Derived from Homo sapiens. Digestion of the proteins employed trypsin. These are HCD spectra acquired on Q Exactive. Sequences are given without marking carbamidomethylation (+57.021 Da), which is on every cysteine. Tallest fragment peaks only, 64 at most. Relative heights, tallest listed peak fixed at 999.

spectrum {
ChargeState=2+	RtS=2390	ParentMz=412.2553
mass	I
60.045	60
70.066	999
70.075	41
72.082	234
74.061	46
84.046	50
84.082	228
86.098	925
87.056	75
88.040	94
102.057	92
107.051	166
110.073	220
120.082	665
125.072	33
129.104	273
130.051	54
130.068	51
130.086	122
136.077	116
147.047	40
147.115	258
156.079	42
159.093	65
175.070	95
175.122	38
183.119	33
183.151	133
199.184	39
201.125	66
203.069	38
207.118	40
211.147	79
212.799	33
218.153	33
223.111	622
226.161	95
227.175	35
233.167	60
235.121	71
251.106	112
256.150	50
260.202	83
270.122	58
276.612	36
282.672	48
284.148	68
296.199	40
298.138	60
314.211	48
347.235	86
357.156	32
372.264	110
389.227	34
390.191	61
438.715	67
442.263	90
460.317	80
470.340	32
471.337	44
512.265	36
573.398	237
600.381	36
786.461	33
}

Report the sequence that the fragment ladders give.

The 2+ precursor at m/z 412.2553 corresponds to a neutral mass of 822.496 Da.

y ladder, read from the C-terminal end, beginning with water plus a proton (19.018):
y1 147.115: +128.097 = K
y2 260.202: +113.087 = L/I
y3 347.235: +87.033 = S
y4 460.317: +113.082 = L/I
y5 573.398: +113.081 = L/I
Mass difference, last y ion to MH+: 250.11 = a gap consistent with S + Y

Reading, N- to C-terminus: (250.11 Da)LLSLK (unresolved stretches are given as masses). L is written for L/I.

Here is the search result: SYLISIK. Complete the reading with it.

Gap 250.11 -> SY (250.095)
Its calculated mass is 822.485 Da, and the precursor gives 822.496.

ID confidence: near certain
Fragment assignments: y1 147.12; y2 260.20; y3 347.24; y4 460.32; y5 573.40; b2 251.11; y1-18 129.10; y1-17 130.09; a1 60.05; a2 223.11; internal LIS-18 296.20; internal LIS 314.21; imm. K-17 84.08; imm. L/I 86.10; imm. Y 136.08